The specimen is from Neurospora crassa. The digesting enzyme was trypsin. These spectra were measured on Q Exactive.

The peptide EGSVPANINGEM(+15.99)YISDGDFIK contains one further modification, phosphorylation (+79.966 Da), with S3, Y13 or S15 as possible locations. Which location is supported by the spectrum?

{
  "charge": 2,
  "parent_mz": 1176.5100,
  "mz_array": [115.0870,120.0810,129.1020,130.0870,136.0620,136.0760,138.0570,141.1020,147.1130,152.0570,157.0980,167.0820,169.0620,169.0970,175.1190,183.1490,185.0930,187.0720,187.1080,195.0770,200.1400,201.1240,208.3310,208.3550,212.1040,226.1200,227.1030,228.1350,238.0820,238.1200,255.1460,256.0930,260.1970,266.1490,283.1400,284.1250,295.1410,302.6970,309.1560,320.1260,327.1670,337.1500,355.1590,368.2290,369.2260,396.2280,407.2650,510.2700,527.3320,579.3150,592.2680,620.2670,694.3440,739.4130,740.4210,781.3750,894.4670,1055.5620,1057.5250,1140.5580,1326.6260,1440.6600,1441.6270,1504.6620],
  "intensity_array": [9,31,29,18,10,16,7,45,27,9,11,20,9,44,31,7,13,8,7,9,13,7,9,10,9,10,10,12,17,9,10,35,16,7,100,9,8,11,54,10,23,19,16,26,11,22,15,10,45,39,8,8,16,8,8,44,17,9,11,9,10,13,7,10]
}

Evidence: y9 at 1057.5250 and y13 at 1504.6620. Fits S3. Does not fit Y13. The evidence from y7 at 781.3750, y8 at 894.4670 and y9 at 1057.5250 fits S3 and not S15. The site of modification is S3; the peptide is EGS(+79.97)VPANINGEM(+15.99)YISDGDFIK.

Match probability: 0.99
Peak identities:
147.1130 y1
260.1970 y2
407.2650 y3
579.3150 y5
694.3440 y6
781.3750 y7
894.4670 y8
1057.5250 y9
1504.6620 y13
187.0720 b2
129.1020 y1-H2O
130.0870 y1-NH3
1140.5580 y10-CH4SO
1326.6260 y12-CH4SO
1440.6600 y13-CH4SO
169.0620 b2-H2O
256.0930 b3-H3PO4
355.1590 b4-H3PO4
283.1400 int(PAN)
320.1260 int(GDF)
396.2280 int(PANI)
510.2700 int(PANIN)
120.0810 F immonium
136.0760 Y immonium